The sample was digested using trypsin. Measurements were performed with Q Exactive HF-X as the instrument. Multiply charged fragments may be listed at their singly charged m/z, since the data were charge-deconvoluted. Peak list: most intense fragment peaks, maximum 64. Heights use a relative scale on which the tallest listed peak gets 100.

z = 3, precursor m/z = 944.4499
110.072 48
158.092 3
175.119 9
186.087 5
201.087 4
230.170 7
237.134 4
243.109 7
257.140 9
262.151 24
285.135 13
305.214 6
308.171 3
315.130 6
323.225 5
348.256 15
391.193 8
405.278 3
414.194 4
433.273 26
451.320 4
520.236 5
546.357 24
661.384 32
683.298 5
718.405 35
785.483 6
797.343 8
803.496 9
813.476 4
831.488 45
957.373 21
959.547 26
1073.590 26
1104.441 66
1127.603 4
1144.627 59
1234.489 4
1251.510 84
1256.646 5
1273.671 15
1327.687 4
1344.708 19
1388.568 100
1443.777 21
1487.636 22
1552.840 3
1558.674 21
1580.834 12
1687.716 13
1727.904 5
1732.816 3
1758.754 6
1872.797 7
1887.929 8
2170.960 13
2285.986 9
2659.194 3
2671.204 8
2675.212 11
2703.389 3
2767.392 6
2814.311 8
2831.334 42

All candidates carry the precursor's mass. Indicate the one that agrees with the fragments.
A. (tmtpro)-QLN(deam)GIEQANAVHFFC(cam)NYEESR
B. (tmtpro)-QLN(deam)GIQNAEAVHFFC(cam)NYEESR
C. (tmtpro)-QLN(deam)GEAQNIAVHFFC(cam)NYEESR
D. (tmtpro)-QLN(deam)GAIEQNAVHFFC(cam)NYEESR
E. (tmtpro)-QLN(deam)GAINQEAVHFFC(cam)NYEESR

B

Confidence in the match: 0.99
Ion assignments: 175.119 -> y1; 262.151 -> y2; 391.193 -> y3; 520.236 -> y4; 683.298 -> y5; 797.343 -> y6; 957.373 -> y7; 1104.441 -> y8; 1251.510 -> y9; 1388.568 -> y10; 1487.636 -> y11; 1558.674 -> y12; 1687.716 -> y13; 1758.754 -> y14; 1872.797 -> y15; 2170.960 -> y18; 2285.986 -> y19; 433.273 -> b1; 546.357 -> b2; 661.384 -> b3; 718.405 -> b4; 831.488 -> b5; 959.547 -> b6; 1073.590 -> b7; 1144.627 -> b8; 1273.671 -> b9; 1344.708 -> b10; 1443.777 -> b11; 1580.834 -> b12; 1727.904 -> b13; 158.092 -> y1-17; 1234.489 -> y9-17; 813.476 -> b5-18; 1127.603 -> b8-17; 1256.646 -> b9-17; 1327.687 -> b10-17; 405.278 -> a1; 803.496 -> a5; 1552.840 -> a12; 2831.334 -> p; 186.087 -> NA internal; 201.087 -> AE internal; 237.134 -> VH internal; 243.109 -> QN internal; 257.140 -> HF-28 internal; 285.135 -> HF internal; 308.171 -> AVH internal; 315.130 -> NAE internal; 414.194 -> N(deam)GIQ internal; 110.072 -> immonium H; 305.214 -> whole tag